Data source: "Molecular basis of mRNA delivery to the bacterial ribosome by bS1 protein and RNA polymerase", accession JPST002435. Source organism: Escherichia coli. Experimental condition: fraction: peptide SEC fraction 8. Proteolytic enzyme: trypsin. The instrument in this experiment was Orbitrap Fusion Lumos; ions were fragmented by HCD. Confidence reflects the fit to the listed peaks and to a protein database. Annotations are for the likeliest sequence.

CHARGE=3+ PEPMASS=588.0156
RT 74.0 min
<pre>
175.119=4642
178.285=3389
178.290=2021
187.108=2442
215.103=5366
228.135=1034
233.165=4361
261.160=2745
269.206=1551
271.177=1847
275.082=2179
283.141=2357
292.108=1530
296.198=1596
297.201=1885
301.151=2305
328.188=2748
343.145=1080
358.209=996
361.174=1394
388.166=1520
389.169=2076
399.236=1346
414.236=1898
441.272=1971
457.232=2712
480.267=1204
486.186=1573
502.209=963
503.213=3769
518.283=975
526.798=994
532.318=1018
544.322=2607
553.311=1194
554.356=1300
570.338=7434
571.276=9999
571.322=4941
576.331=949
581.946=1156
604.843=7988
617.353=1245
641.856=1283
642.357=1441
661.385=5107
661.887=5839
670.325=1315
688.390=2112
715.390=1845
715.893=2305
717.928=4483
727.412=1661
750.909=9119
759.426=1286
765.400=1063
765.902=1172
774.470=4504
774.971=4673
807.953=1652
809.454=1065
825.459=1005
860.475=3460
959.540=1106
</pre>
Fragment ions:
- 175.119: y(1) +R
- 825.459: y(7)
- 526.798: y(9)²⁺ +NI
- 576.331: y(10)²⁺ +V
- 604.843: y(11)²⁺ +G
- 661.385: y(12)²⁺ +L
- 717.928: y(13)²⁺ +L
- 774.470: y(14)²⁺ +L
- 215.103: b(2) +AE[+14.0157]
- 328.188: b(3) +L
- 441.272: b(4) +L
- 554.356: b(5) +L
- 271.177: y(2)-NH3
- 518.283: y(9)-NH3²⁺
- 187.108: a(2)
- 661.887: y(12)²⁺+i
- 774.971: y(14)²⁺+i
Best candidate: AE[+14.0157]LLLGVNIDHIATLR 90%
Mods: methylation on E2; Formula: C79H136N22O23; Precursor mass error: +5.7 ppm; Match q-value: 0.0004; Protein match: Pyridoxine 5'-phosphate synthase (pdxJ, P0A795); Taxon: Escherichia coli; Observed mass: 1761.025 Da